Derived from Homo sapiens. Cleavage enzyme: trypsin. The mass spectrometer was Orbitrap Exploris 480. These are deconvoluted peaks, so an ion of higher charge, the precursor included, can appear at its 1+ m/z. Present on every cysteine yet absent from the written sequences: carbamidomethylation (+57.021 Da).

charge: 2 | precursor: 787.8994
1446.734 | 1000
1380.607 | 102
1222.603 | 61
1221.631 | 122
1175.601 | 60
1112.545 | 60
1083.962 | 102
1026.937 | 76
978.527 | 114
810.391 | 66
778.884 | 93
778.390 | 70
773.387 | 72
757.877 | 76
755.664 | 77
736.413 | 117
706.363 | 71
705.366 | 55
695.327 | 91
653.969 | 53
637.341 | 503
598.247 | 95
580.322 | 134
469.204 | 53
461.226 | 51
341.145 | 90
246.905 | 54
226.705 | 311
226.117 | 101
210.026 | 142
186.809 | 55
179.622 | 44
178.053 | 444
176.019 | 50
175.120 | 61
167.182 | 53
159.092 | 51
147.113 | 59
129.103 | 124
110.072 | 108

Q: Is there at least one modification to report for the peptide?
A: No, none to report.

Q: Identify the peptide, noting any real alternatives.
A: GAPQDQELVGPGPPGR
Confidence: 0.99
Close rivals: n/a

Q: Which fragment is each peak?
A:
1446.73  y14
637.34  y7
580.32  y6
1221.63  y12
736.41  y8
978.53  y10
226.12  b3
598.25  internal-PQDQE
778.88  p-H2O++
341.15  internal-PQD
175.12  y1
469.20  b5

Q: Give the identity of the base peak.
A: At m/z 1446.734 the ion is y14, which denotes the last 14 residues (PQDQELVGPGPPGR), charge 1+.

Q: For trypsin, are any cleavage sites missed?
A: No missed cleavages.

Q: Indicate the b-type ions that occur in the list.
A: b3 and b5.